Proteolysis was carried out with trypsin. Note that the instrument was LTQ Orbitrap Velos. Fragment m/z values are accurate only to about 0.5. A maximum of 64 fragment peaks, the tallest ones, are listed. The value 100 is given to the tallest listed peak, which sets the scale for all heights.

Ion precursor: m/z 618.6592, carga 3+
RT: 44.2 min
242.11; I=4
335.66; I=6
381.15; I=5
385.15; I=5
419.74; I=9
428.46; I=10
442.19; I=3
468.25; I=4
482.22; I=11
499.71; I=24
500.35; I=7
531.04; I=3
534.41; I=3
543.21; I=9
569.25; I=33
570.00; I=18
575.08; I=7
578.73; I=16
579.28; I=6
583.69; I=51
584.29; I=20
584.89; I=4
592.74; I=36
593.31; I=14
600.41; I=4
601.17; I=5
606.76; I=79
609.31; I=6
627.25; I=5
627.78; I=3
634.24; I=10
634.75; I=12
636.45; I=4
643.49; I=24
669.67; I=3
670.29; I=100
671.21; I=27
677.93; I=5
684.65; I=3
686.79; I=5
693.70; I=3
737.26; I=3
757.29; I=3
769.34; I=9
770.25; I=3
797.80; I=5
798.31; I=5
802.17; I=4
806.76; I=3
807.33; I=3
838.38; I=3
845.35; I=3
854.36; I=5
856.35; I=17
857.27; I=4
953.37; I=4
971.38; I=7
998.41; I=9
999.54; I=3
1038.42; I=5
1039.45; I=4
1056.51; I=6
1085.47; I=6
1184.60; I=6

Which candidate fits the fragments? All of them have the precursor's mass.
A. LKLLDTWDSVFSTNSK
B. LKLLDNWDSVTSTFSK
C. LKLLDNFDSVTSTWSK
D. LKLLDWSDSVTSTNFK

B - LKLLDNWDSVTSTFSK.

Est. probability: 99%
Labelled peaks: 242.11 -> b2; 335.66 -> y6^2+; 381.15 -> y3; 385.15 -> y7^2+; 419.74 -> y8-H2O^2+; 428.46 -> y8^2+; 442.19 -> b7^2+; 468.25 -> b4; 482.22 -> y4; 499.71 -> b8^2+; 543.21 -> b9^2+; 569.25 -> y5; 579.28 -> y10^2+; 583.69 -> b10-H2O^2+; 592.74 -> b10^2+; 634.24 -> b11-H2O^2+; 636.45 -> y11^2+; 643.49 -> b11^2+; 670.29 -> y6; 671.21 -> y6 isotope; 686.79 -> b12^2+; 693.70 -> y12^2+; 737.26 -> b13^2+; 769.34 -> y7; 770.25 -> y7 isotope; 806.76 -> y14^2+; 838.38 -> y8-H2O; 854.36 -> b15^2+; 856.35 -> y8; 857.27 -> y8 isotope; 953.37 -> y9-H2O; 971.38 -> y9; 998.41 -> b8; 999.54 -> b8 isotope; 1085.47 -> b9; 1184.60 -> b10